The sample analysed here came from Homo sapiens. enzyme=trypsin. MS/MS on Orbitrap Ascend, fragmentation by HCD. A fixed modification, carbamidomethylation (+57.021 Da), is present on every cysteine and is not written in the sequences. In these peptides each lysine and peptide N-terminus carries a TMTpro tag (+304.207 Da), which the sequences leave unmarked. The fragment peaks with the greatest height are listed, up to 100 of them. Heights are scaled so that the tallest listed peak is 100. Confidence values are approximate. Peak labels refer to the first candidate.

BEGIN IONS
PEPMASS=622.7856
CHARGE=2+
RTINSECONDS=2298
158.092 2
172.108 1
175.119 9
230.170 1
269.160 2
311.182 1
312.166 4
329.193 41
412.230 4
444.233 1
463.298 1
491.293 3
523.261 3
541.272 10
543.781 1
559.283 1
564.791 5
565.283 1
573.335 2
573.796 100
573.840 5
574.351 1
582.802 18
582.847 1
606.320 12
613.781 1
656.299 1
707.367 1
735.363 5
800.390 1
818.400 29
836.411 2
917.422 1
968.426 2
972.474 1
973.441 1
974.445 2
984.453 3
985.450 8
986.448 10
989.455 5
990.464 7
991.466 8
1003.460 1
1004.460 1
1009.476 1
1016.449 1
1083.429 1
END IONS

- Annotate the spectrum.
  158.092 is y1-NH3, 175.119 is y1, 311.182 is y3-H2O, 312.166 is y3-NH3, 329.193 is y3, 412.230 is y4-H3PO4, 463.298 is a1, 491.293 is b1, 541.272 is y5-H3PO4, 573.796 is parent-H3PO4^2+, 606.320 is b2, 613.781 is parent-H2O^2+, 656.299 is y6-H3PO4, 707.367 is a3, 735.363 is b3, 818.400 is b4-H3PO4, 972.474 is b6-H3PO4

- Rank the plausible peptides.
  WDET[Phospho]PGR [0.99]

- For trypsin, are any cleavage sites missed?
  No, none.

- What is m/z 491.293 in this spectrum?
  The identity of the m/z 491.293 peak is b1: the first residue (W), charge 1+.

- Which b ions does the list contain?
  b1, b2 and b3.